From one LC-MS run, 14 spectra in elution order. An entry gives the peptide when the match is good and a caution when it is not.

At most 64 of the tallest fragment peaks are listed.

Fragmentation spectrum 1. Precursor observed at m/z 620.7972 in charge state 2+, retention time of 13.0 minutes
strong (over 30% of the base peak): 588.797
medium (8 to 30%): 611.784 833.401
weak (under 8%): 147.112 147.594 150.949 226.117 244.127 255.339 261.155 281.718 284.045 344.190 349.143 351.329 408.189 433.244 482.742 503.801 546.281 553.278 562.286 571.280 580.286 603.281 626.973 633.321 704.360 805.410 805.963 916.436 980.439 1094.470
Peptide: unassigned

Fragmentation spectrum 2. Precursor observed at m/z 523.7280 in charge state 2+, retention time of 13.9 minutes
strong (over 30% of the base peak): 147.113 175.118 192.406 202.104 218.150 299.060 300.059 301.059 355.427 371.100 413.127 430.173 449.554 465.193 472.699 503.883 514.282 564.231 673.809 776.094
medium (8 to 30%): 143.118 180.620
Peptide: unidentified

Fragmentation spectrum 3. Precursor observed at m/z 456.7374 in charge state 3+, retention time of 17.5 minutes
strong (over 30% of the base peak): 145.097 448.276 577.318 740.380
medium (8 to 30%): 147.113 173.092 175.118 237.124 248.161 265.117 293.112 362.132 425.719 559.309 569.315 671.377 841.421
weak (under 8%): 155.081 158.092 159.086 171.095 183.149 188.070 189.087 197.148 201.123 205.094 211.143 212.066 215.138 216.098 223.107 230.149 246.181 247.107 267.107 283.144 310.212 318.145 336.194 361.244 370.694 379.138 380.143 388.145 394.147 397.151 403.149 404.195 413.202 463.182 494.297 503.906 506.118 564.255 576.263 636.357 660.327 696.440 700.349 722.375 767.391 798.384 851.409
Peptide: no reliable match

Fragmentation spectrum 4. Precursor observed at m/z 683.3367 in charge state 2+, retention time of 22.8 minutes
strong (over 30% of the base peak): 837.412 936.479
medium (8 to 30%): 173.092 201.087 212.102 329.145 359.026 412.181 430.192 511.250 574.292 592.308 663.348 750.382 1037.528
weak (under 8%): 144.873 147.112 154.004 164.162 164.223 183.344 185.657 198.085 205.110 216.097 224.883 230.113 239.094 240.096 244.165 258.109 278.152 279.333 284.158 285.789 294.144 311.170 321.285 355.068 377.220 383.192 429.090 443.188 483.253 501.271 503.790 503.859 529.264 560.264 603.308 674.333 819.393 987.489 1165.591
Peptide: no confident match

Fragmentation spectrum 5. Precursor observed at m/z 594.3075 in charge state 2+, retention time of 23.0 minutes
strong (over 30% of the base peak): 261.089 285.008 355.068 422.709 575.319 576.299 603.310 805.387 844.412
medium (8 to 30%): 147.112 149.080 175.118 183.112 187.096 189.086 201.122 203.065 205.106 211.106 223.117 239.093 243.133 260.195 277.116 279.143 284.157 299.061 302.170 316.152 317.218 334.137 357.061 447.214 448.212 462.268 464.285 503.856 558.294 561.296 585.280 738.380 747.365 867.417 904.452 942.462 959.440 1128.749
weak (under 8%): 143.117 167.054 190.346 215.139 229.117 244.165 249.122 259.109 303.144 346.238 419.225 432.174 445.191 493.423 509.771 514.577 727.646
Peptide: unknown

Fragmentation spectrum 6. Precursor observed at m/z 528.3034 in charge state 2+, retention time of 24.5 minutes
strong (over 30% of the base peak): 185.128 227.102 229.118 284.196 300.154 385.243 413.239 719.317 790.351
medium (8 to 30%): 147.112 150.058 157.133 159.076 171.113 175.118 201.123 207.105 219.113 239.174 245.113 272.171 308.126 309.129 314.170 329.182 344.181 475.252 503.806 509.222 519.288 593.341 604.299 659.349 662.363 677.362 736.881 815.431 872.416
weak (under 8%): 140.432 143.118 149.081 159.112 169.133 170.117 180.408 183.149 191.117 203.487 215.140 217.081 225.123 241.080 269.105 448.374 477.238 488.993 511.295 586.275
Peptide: unidentified

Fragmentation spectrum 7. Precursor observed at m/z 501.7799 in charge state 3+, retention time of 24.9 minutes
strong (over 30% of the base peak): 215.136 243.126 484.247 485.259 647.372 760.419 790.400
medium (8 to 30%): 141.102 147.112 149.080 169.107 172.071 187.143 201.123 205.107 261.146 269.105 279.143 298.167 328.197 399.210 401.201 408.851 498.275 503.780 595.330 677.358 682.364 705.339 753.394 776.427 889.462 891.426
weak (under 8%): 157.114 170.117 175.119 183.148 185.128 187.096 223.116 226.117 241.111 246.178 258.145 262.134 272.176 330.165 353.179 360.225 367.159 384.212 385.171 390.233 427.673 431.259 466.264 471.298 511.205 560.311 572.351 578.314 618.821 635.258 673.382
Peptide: no confident match

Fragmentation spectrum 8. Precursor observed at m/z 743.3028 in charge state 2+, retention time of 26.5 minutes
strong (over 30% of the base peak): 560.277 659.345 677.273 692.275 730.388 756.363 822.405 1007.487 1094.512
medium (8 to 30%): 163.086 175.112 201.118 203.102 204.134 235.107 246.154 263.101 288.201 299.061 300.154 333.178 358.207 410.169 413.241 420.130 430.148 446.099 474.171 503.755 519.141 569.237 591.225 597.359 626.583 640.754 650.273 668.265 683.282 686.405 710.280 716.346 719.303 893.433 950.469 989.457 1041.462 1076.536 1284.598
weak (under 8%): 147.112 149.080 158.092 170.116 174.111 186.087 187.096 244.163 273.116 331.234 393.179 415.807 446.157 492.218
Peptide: no confident match

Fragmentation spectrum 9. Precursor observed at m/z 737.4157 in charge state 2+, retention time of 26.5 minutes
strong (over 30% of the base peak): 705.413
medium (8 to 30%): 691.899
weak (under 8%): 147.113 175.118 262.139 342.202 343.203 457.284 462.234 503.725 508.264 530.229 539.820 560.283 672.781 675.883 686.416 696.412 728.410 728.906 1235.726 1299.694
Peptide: unassigned

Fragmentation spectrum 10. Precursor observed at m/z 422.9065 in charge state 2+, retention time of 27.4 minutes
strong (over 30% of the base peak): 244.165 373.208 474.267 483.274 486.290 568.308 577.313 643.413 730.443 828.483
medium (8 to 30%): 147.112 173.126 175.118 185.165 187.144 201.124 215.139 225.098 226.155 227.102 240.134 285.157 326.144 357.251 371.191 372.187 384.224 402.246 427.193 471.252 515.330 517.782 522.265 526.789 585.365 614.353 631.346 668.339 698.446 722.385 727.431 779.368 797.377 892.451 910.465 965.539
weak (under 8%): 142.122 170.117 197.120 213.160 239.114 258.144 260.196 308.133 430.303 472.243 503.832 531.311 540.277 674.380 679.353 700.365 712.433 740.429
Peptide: no peptide assigned
Part of the spectrum fits: ITSHTLQELPK [z=3] - y1 147.112, b2 215.139, y2 244.165, y3 357.251, y4 486.290, b5 540.277, y5 614.353, y6 727.431, y7 828.483, b8 910.465, y8 965.539

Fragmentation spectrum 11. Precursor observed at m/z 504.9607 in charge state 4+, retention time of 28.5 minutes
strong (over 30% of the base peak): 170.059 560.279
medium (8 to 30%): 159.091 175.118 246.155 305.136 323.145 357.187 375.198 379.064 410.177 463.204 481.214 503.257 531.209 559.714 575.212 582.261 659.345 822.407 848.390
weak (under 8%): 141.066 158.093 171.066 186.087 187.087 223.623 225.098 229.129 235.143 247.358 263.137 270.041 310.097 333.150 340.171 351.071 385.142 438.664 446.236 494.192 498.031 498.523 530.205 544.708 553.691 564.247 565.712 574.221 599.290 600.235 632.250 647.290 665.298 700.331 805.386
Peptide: none found

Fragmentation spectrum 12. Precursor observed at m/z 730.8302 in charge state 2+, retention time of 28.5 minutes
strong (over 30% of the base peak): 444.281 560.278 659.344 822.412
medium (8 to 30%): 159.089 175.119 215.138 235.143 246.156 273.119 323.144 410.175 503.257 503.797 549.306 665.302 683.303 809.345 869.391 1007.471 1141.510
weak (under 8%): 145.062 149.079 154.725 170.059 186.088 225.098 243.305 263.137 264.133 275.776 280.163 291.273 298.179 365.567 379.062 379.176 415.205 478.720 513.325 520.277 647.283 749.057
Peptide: no peptide assigned

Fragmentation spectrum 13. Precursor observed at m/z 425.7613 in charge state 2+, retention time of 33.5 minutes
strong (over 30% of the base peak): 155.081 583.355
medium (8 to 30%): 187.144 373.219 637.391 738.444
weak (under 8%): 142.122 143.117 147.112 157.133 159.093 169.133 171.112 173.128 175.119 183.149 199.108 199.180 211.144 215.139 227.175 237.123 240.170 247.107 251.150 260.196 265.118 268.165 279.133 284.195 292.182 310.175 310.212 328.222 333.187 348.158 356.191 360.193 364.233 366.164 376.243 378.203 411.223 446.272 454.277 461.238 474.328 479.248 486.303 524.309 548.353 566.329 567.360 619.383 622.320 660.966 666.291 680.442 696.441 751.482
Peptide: LRGITYK
Probability: 55%
Runners-up: other [45%]
What each peak is:
- 147.112: y1
- 310.175: y2
- 411.223: y3
- 524.309: y4

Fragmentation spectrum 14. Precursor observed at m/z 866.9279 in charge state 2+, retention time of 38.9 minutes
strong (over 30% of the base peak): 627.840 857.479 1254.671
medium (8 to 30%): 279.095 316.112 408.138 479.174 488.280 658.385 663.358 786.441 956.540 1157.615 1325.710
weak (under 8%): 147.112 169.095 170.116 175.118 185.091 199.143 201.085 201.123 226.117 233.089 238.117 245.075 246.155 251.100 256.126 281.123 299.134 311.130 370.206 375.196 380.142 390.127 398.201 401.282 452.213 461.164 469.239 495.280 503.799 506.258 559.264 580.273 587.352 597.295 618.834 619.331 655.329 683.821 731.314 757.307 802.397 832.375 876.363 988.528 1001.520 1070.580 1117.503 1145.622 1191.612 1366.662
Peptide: no confident match

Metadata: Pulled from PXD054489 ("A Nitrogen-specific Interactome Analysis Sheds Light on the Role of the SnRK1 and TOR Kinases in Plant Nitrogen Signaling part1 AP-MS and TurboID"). Sampled organism(s): Arabidopsis thaliana. Sample conditions: strain: PSB-D cell culture; material: cell suspension culture cells. The digesting enzyme was trypsin. Acquired on Q Exactive.